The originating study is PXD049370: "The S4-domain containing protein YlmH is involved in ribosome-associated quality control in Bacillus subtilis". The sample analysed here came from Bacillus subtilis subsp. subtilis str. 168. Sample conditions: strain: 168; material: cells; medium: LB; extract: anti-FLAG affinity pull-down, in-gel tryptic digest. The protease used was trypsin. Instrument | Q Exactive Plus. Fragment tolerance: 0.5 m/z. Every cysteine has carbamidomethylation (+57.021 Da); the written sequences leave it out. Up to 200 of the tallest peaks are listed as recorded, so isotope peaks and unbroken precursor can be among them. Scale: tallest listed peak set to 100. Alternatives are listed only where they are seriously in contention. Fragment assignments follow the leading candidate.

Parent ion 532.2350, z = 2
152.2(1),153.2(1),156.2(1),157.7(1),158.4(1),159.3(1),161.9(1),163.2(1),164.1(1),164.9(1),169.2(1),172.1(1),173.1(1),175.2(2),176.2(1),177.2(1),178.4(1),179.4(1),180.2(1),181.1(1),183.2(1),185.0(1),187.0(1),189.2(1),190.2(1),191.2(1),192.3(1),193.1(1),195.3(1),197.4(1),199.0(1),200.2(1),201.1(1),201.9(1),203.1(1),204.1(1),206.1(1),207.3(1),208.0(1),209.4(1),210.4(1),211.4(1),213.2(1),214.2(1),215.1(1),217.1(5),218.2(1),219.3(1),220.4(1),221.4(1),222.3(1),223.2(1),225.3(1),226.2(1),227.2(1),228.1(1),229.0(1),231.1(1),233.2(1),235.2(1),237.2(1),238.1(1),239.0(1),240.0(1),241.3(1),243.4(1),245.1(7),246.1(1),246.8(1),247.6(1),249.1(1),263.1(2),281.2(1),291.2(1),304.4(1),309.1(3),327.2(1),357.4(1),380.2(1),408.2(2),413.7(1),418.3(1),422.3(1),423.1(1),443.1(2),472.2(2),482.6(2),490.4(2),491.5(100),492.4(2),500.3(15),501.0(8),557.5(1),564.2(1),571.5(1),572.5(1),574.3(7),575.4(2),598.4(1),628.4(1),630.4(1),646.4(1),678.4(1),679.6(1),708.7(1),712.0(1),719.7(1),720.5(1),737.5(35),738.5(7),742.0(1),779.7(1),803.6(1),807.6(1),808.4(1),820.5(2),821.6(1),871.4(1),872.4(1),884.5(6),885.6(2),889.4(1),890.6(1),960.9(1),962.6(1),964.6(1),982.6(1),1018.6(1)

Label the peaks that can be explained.
| m/z | ion |
|---|---|
| 309.1 | b(2)-H2O |
| 500.3 | y(4)-NH3 |
| 574.3 | y(5) |
| 575.4 | y(5) iso1 |
| 737.5 | y(6) |
| 738.5 | y(6) iso1 |
| 884.5 | y(7) |
| 885.6 | y(7) iso1 |

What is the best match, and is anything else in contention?
(+42.01)-HM(+15.99)YGVNER
Probability: 0.90
Could also be: none in contention

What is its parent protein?
Small ribosomal subunit protein uS4 (rpsD, P21466), residues 59 to 66.

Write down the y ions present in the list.
y5, y6 and y7.

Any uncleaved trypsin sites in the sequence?
None present.